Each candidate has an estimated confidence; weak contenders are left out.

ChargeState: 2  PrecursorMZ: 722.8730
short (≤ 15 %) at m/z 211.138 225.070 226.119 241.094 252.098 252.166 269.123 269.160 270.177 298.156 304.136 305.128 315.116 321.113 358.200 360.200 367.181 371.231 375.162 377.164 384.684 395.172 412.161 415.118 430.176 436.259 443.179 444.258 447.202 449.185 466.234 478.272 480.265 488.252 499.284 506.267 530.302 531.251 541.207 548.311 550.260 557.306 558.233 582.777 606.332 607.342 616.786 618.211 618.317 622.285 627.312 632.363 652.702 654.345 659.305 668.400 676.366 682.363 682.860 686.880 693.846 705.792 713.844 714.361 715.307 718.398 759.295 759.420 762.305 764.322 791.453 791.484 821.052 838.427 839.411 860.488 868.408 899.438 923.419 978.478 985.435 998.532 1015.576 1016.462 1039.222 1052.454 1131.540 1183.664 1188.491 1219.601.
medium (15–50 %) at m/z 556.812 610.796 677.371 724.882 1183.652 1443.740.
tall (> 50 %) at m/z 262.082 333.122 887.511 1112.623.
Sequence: M(ox)NAPQPLAFVNAR
Chance of being right: 0.99
Elemental formula: C63H101N19O18S | Calculated monoisotopic mass: 1443.7293 Da | Bonds covered: 7 of 12 | Protein: Dihydroorotase (CCNA_02526, A0A0H3CAV9) | Protein positions: 1-13 | Neutral mass: 1443.731 Da
Fragment ions: y8 (887.51), y10 (1112.62), b2 (262.08), b3 (333.12), y6 (677.37), y10++ (556.81), y3 (360.20), precursor-NH3++ (714.36), b5 (558.23), y8++ (444.26), b3-H2O (315.12), b4 (430.18), y5 (606.33), b3-CH4SO (269.12), b8 (839.41), y11 (1183.66), y9 (1015.58), y9-NH3 (998.53), a3 (305.13), int. PQPL (436.26), b4-H2O (412.16), b5-NH3 (541.21), int. PQ (226.12), y10-NH3++ (548.31)

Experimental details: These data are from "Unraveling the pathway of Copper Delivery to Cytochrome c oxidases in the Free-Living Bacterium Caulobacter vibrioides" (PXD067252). In terms of species, the sample is from Caulobacter vibrioides NA1000. Sample details: strain: NA1000; material: whole cells. Enzymatic digestion was performed using trypsin. The instrument in this experiment was timsTOF Pro.